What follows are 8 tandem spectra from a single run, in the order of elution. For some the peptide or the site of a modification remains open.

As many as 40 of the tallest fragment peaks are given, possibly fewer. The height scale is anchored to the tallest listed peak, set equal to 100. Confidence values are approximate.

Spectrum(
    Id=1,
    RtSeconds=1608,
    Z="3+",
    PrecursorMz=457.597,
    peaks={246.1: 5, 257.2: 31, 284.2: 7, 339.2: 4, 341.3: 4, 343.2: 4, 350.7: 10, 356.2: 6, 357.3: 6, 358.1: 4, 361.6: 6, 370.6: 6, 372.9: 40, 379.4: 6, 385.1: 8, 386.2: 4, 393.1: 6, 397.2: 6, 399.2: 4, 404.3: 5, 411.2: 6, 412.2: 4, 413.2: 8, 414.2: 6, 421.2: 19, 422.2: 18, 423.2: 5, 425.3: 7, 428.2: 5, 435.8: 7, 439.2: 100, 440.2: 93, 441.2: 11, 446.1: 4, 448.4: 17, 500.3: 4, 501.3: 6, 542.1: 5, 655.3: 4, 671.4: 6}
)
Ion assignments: -
Best match: no confident match

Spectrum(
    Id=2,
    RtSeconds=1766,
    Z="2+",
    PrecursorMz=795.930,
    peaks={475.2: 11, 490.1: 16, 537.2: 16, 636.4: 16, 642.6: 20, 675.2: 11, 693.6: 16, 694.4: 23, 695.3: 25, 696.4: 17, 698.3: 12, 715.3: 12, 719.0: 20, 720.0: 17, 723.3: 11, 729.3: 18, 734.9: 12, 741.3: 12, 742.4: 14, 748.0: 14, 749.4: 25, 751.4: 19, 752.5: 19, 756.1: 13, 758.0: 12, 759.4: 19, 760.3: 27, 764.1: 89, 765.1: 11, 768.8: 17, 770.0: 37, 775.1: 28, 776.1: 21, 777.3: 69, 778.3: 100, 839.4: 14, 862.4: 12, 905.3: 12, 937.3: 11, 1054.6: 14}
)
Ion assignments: -
Best match: unknown

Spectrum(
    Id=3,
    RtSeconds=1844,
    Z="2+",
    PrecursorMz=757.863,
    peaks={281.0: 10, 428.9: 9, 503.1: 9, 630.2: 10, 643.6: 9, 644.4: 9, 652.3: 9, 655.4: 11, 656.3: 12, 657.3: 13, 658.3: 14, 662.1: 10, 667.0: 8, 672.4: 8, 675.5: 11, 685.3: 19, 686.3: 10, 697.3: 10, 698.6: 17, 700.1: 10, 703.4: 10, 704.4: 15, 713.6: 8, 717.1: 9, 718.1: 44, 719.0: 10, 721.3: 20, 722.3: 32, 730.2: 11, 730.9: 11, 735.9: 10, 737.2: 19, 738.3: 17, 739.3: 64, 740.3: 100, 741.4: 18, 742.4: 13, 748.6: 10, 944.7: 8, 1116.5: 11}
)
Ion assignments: y6+ 655.4, y10+ 1116.5, b13++ 698.6
Best match: VEAVNM(ox)AEGIIHDT
Conf.: low

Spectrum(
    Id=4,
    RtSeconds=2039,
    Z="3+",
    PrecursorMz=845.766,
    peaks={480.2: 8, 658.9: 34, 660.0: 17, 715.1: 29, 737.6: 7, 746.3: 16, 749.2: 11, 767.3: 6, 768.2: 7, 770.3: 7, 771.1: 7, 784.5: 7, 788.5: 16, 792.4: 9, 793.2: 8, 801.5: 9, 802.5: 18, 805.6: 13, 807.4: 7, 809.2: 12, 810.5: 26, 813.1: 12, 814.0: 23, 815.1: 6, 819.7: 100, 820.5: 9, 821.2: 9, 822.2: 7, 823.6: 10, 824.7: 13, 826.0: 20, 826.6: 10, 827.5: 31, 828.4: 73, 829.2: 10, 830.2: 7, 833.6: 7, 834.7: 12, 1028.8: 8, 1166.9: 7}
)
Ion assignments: y4+ 480.2, y7+ 749.2, b16++ 770.3, b17++ 814.0, b21++ 1028.8, b9-H2O+ 807.4
Best match: EAIKGAVVGIDLGTTNSC(cam)VAVM(ox)EGK
Conf.: medium

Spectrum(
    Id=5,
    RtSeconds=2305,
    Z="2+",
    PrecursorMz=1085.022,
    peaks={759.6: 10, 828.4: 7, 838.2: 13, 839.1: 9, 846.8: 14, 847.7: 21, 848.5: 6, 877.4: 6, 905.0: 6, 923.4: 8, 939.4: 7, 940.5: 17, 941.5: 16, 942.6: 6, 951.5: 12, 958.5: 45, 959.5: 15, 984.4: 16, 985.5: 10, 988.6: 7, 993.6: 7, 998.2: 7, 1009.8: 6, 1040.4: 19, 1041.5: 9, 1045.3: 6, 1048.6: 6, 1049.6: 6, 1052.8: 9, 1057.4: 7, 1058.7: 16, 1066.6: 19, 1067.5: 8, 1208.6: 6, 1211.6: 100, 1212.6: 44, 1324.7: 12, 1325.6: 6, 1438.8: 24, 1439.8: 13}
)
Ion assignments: y8+ 838.2, y9+ 951.5, y11+ 1211.6, y12+ 1324.7, y13+ 1438.8, y18++ 998.2, b9+ 958.5, b8-NH3+ 828.4, b9-H2O+ 940.5, y8+ isotope 839.1, b9+ isotope 959.5, y11+ isotope 1212.6, y12+ isotope 1325.6, y13+ isotope 1439.8
Best match: SSVQTDINLPYLTM(ox)DSSGPK
Conf.: fairly high

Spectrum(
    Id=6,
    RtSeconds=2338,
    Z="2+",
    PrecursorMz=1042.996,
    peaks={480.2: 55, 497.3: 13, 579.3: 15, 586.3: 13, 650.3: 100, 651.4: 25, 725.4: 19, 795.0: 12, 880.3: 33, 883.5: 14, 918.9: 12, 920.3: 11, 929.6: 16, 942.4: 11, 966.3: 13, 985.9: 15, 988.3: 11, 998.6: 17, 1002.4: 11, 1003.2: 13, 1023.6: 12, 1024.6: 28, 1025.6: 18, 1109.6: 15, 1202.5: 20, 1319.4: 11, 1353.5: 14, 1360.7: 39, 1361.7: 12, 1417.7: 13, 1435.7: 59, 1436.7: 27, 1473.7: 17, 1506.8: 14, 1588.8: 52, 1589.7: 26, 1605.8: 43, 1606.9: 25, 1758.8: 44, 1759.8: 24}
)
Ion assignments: y4+ 480.2, y5+ 579.3, y6+ 650.3, y11+ 1202.5, y13+ 1360.7, y14+ 1473.7, y15+ 1588.8, y15++ 795.0, y17+ 1758.8, y17++ 880.3, y18++ 929.6, b6+ 497.3, b8+ 725.4, b10+ 883.5, b15+ 1435.7, b16+ 1506.8, b17+ 1605.8, b15-H2O+ 1417.7, y6+ isotope 651.4, y13+ isotope 1361.7, b15+ isotope 1436.7, y15+ isotope 1589.7, b17+ isotope 1606.9, y17+ isotope 1759.8
Best match: GAVVGIDLGTTNSC(triox)VAVM(ox)EGK
Conf.: very low

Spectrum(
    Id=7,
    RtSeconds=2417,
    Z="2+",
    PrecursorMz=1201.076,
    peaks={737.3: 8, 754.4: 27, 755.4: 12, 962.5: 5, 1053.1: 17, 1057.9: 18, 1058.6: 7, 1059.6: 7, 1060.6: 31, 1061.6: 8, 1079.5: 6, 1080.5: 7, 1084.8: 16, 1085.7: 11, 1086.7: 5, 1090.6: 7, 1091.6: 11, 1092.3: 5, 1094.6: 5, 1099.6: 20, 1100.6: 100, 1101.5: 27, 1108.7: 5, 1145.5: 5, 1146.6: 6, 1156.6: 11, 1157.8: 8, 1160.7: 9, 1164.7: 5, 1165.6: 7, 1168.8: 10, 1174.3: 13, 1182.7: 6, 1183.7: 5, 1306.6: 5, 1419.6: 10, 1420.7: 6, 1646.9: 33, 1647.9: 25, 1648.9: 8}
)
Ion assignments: y20++ 1165.6, b9+ 962.5, b10+ 1090.6, b12+ 1306.6, b13+ 1419.6, b15+ 1646.9, y6-H2O+ 737.3, y20-H2O++ 1156.6, b13+ isotope 1420.7, b15+ isotope 1647.9
Best match: AKC(cam)ELSSSVQTDINLPYLTM(ox)D
Conf.: medium

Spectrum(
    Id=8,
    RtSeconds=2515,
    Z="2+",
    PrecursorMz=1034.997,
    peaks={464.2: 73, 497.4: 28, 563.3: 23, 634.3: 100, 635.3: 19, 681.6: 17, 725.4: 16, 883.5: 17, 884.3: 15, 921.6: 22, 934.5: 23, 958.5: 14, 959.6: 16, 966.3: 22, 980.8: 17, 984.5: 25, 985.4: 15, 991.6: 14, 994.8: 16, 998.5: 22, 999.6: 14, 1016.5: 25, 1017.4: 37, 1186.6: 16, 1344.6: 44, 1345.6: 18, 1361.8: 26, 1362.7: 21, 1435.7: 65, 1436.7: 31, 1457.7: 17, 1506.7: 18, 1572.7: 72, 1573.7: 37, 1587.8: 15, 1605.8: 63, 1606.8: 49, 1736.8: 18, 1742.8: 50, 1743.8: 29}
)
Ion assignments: y4+ 464.2, y5+ 563.3, y6+ 634.3, y11+ 1186.6, y13+ 1344.6, y14+ 1457.7, y15+ 1572.7, y17+ 1742.8, y18++ 921.6, b6+ 497.4, b8+ 725.4, b10+ 883.5, b11+ 984.5, b15+ 1435.7, b16+ 1506.7, b17+ 1605.8, b18+ 1736.8, b17-H2O+ 1587.8, y6+ isotope 635.3, b11+ isotope 985.4, y13+ isotope 1345.6, b15+ isotope 1436.7, y15+ isotope 1573.7, b17+ isotope 1606.8, y17+ isotope 1743.8
Best match: GAVVGIDLGTTNSC(triox)VAVMEGK
Conf.: fairly high

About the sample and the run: Source species: Chlorocebus aethiops. A tag-free affinity method uses the G-protein alpha C-terminal peptide coupled to a resin to purify active GPCRs such as rhodopsin and the beta2 adrenergic receptor. Purified beta2AR-1D4 fractions were run on a gel, and two gel bands (the receptor band and a 75 kDa band) were excised and identified by mass spectrometry. Silver-stained gel bands excised, destained, reduced/alkylated, in-gel trypsin digestion with ProteaseMax; nanoLC C18 reversed-phase 40 min gradient on Orbitrap Eclipse, Orbitrap MS1 and ion-trap CID data-dependent MS/MS. Sample conditions: material: affinity-purified beta2 adrenergic receptor fractions, gel band; treatment: Galpha C-terminal peptide affinity purification; fraction: upper gel band (75 kDa, fractions 6-8). Peptides were generated by digestion with trypsin. Fragmentation: CID. Expect fragment mass errors of up to 0.5 m/z.